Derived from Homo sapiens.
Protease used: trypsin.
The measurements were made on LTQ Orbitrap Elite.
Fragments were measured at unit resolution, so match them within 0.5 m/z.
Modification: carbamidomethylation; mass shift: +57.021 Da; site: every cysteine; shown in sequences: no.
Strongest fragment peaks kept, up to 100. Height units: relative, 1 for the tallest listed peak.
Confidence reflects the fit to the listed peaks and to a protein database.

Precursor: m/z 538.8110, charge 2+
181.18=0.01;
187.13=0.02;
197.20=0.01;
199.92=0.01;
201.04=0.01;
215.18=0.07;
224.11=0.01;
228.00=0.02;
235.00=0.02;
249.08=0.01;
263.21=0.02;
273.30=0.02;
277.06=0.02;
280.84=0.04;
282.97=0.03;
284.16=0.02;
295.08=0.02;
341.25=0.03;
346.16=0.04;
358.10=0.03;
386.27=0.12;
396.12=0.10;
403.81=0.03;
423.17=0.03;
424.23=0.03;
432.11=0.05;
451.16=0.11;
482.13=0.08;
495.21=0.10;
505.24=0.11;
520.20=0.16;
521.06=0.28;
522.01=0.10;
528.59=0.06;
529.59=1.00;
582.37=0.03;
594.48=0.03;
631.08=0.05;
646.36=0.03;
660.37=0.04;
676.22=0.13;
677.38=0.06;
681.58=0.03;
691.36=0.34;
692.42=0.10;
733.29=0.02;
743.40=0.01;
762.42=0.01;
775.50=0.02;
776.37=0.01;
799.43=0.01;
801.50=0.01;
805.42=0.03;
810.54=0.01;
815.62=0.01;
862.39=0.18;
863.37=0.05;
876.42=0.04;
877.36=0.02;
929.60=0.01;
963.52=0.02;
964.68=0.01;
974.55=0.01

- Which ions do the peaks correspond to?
  y3 (396.12), y4 (495.21), y5 (594.48), y6 (691.36), y6^2 (346.16), y7 (805.42), y8 (862.39), y9^2 (482.13), b2 (215.18), b4 (386.27), b6 (582.37), a2 (187.13), a4 (358.10), parent-H2O^2 (529.59), y6 M+1 (692.42), y8 M+1 (863.37)

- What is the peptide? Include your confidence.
  1) ITGNPVVTNR[+6.0201] 99%

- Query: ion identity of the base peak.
  The ion parent-H2O^2 gives the peak at m/z 529.59; it corresponds to the whole peptide after loss of water.